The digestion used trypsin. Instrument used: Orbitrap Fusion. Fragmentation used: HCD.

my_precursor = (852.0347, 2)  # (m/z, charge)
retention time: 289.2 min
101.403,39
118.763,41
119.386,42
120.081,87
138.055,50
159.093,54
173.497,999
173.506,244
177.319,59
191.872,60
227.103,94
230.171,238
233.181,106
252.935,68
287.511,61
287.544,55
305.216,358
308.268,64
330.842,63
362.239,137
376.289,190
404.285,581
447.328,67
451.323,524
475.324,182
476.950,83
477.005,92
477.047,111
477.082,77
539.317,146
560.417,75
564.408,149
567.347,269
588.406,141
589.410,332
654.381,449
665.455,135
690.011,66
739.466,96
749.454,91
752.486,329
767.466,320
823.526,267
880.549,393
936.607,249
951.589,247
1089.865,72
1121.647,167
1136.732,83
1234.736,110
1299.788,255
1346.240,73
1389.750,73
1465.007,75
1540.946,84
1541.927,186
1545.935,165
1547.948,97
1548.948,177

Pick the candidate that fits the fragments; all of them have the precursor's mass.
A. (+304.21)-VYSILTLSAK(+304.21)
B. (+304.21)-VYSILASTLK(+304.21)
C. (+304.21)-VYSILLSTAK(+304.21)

Option B. b and y ions matched to peaks: 10 for A, 14 for B and 10 for C.

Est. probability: 0.99
Ion assignments:
- 451.32: y1+
- 564.41: y2+
- 665.46: y3+
- 752.49: y4+
- 823.53: y5+
- 936.61: y6+
- 1136.73: y8+
- 1299.79: y9+
- 404.29: b1+
- 567.35: b2+
- 654.38: b3+
- 767.47: b4+
- 880.55: b5+
- 951.59: b6+
- 749.45: b4-H2O+
- 1121.65: b8-H2O+
- 1234.74: b9-H2O+
- 376.29: a1+
- 739.47: a4+
- 305.22: cleaved tag